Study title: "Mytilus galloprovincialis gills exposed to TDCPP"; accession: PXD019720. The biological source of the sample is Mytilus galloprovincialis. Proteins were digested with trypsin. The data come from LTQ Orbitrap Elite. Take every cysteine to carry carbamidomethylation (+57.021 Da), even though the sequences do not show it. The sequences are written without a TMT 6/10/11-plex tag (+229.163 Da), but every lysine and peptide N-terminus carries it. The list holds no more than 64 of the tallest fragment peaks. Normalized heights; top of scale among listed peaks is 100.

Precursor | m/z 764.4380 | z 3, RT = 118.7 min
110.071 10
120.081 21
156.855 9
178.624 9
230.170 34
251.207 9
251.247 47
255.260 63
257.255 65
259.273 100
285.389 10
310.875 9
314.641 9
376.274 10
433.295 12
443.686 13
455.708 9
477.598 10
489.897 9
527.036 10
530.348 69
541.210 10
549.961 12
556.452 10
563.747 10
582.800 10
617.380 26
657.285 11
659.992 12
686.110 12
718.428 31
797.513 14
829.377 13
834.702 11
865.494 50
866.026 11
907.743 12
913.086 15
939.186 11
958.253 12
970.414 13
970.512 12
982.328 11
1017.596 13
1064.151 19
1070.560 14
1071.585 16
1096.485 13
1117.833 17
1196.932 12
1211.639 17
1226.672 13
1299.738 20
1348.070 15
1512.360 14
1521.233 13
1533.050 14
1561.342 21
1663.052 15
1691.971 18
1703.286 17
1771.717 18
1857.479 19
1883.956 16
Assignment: FKGTYGNTVFTSPGK (99%)
Formula: C98[13C]12H170N21[15N]3O28; Monoisotopic mass: 2290.2930 Da; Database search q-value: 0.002; Neutral mass: 2290.292 Da; Order not fixed by the main ion series: F1-V9
Fragment matches: y1 376.274, y2 433.295, y3 530.348, y4 617.380, y5 718.428, y6 865.494, imm. F 120.081, tag ion 230.170